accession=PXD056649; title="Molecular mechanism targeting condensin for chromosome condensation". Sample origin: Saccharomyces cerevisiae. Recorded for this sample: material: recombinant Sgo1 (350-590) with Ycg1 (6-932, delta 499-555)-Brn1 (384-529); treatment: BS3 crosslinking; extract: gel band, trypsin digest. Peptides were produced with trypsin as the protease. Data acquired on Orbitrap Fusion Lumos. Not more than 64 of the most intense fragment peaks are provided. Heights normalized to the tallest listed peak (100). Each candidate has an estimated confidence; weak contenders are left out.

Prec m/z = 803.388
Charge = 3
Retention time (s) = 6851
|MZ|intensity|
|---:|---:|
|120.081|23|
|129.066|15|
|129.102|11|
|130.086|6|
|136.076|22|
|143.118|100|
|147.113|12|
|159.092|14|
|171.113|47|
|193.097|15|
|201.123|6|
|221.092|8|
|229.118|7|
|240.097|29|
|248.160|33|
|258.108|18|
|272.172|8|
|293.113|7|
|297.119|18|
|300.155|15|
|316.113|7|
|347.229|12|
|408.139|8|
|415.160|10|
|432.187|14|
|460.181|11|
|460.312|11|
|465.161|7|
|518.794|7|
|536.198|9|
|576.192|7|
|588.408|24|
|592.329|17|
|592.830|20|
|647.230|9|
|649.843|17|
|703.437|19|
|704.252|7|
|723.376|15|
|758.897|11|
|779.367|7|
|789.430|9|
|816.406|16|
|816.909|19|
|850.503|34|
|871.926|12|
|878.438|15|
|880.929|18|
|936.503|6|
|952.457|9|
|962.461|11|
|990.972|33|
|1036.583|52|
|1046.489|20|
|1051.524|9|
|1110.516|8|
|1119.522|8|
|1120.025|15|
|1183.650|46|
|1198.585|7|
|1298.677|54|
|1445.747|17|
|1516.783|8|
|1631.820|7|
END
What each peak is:
| m/z | ion |
|---|---|
| 147.11 | y1 |
| 248.16 | y2 |
| 347.23 | y3 |
| 460.31 | y4 |
| 588.41 | y5 |
| 703.44 | y6 |
| 850.50 | y7 |
| 1036.58 | y8 |
| 518.79 | y8²⁺ |
| 1183.65 | y9 |
| 592.33 | y9²⁺ |
| 1298.68 | y10 |
| 649.84 | y10²⁺ |
| 1445.75 | y11 |
| 723.38 | y11²⁺ |
| 1516.78 | y12 |
| 758.90 | y12²⁺ |
| 1631.82 | y13 |
| 816.41 | y13²⁺ |
| 880.93 | y14²⁺ |
| 962.46 | y15²⁺ |
| 990.97 | y16²⁺ |
| 1119.52 | y18²⁺ |
| 171.11 | b2 |
| 300.16 | b3 |
| 129.10 | y1-H2O |
| 130.09 | y1-NH3 |
| 871.93 | y14-H2O²⁺ |
| 1046.49 | y17-NH3²⁺ |
| 1110.52 | y18-H2O²⁺ |
| 143.12 | a2 |
| 193.10 | int(GY-CO) |
| 201.12 | int(VT) |
| 221.09 | int(GY) |
| 229.12 | int(VE) |
| 240.10 | int(EQ-H2O) |
| 258.11 | int(EQ) |
| 293.11 | int(YE) |
| 316.11 | int(EDA) |
| 408.14 | int(YED) |
| 465.16 | int(GYED) |
| 120.08 | imm. F |
| 136.08 | imm. Y |
| 159.09 | imm. W |
| 592.83 | y9²⁺+i |
| 816.91 | y13²⁺+i |
| 1120.03 | y18²⁺+i |
Peptide matches:
- AVEQGYEDAFN[Deamidated]FWFDKLVTK, 99%
Modifications: deamidation on N11
Formula: C114H158N24O34
Intensity explained: 85%
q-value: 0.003
From protein: Condensin complex subunit 3 (YCG1, Q06680)
Position in protein: 45-64
Neutral mass: 2407.142 Da
Order not shown by the fragments: A1-V2